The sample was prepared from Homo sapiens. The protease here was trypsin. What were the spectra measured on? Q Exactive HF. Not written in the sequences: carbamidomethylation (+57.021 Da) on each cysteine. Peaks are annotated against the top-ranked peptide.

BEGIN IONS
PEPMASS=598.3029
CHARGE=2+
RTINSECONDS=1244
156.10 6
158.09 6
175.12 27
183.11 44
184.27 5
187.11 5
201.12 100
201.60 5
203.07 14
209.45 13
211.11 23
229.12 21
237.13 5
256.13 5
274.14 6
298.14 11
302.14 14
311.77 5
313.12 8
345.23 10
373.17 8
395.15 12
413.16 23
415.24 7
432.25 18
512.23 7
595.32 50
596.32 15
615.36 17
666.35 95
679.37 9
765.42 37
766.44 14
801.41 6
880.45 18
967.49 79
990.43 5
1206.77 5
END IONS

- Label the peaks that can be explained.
  175.12 [y(1)]; 345.23 [y(3)]; 432.25 [y(4)]; 595.32 [y(5)]; 666.35 [y(6)]; 765.42 [y(7)]; 880.45 [y(8)]; 967.49 [y(9)]; 229.12 [b(2)]; 158.09 [y(1)-NH3]; 415.24 [y(4)-NH3]; 211.11 [b(2)-H2O]; 298.14 [b(3)-H2O]; 413.16 [b(4)-H2O]; 512.23 [b(5)-H2O]; 201.12 [a(2)]; 187.11 [int VS]; 203.07 [int SD]; 302.14 [int VSD]; 373.17 [int SDVA]

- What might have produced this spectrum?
  EVSDVAYSGIR, probability 99%

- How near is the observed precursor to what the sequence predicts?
  Calculated m/z 598.3013 implies an error of +2.7 ppm.

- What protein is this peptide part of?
  Calicin (CCIN, Q13939), residues 147 to 157.

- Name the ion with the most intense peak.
  The ion a(2) accounts for m/z 201.12: the first 2 residues (EV), charge 1+, minus CO.